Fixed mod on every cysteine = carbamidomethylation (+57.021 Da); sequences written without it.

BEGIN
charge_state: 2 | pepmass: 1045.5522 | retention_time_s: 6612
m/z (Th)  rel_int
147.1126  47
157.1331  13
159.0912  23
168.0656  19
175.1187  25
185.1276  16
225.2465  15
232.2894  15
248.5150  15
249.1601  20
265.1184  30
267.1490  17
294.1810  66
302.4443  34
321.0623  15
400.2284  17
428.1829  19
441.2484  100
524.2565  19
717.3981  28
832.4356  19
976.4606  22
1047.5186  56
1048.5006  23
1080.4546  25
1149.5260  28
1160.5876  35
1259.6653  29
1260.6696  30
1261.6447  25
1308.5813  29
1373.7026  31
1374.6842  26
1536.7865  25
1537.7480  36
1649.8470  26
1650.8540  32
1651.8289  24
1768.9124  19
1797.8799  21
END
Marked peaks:
  147.1126 y1
  294.1810 y2
  441.2484 y3
  717.3981 y5
  976.4606 b8
  1047.5186 b9
  524.2565 b9^2+
  1160.5876 b10
  1259.6653 b11
  1373.7026 b12
  1536.7865 b13
  1649.8470 b14
  157.1331 internal-AL-CO
  185.1276 internal-AL
  1260.6696 b11 13C
  1650.8540 b14 13C
Best candidate: ELDRDTVFALVNYIFFK
Est. probability: 0.99
PTMs: none | Chemical formula: C100H148N22O27 | Error: +0.7 ppm | Intensity explained: 51% | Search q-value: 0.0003 | Source protein: Alpha-1-antitrypsin (SERPINA1, P01009) | Residues: 199-215 | Precursor neutral mass: 2089.090 Da

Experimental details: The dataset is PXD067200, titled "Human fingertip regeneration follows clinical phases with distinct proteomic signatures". This sample is of Homo sapiens origin. Recorded for this sample: material: wound fluid; clinical group: fingertip amputation wound; treatment: silicone finger cap. The proteins underwent trypsin digestion. For these measurements the instrument was Q Exactive HF.